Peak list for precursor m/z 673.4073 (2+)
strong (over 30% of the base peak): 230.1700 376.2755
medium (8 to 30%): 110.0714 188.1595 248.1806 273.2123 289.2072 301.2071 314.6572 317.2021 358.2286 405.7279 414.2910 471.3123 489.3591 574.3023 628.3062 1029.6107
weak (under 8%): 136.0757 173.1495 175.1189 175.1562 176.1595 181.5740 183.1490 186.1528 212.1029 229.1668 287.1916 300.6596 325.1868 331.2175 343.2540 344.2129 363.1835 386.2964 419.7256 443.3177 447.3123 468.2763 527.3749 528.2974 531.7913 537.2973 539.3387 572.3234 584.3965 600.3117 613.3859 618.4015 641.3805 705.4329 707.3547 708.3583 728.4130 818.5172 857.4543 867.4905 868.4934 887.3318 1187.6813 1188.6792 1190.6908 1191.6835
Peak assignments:
* 376.2755 = y1+ +K(tmt)
* 489.3591 = y2+ +I
* 618.4015 = y3+ +E
* 705.4329 = y4+ +S
* 818.5172 = y5+ +L
* 1029.6107 = y7+ +PN
* 317.2021 = b1+ +(tmt)-S
* 528.2974 = b3+ +PN
* 641.3805 = b4+ +L
* 728.4130 = b5+ +S
* 857.4543 = b6+ +E
* 344.2129 = y4-H2O++
* 289.2072 = a1+
* 613.3859 = a4+
* 325.1868 = int PNL
* 230.1700 = whole tag
Interpretation: (tmt)-SPNLSEIK(tmt)
ID confidence: confident
PTMs: a TMT 6/10/11-plex tag on the N-terminus and a TMT 6/10/11-plex tag on K8 | Precursor error: -1.3 ppm | Bond coverage: 6 of 7 | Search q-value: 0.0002 | Organism: Mus musculus | Measured neutral mass: 1344.800 Da

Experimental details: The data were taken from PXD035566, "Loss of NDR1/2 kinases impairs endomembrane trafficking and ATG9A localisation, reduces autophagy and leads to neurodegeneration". Source species: Mus musculus. Digestion of the proteins employed trypsin. Spectra were acquired by HCD fragmentation; the instrument was Orbitrap Eclipse.